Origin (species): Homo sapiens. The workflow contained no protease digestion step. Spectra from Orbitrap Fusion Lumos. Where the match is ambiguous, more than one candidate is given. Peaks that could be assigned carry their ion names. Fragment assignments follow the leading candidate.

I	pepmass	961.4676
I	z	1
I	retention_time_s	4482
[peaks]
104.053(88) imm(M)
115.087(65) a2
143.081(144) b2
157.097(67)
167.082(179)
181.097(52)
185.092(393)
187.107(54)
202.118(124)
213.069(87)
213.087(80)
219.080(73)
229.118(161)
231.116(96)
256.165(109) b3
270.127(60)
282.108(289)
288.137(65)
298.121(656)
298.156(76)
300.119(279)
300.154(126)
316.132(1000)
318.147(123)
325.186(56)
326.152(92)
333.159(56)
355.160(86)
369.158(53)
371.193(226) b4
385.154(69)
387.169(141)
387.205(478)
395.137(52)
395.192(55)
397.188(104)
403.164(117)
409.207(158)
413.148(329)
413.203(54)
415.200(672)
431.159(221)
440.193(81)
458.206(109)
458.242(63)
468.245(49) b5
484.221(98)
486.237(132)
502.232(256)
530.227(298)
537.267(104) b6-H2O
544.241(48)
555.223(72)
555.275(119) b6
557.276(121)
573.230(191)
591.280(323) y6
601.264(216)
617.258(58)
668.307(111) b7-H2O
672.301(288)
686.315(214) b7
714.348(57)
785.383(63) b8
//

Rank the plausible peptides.
* AAIDPSMVSA 0.99

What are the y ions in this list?
y6.

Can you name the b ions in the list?
b2, b3, b4, b5, b6, b7 and b8.

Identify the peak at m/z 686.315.
m/z: 686.315 | Ion: b7 | Description: the first 7 residues (AAIDPSM), charge 1+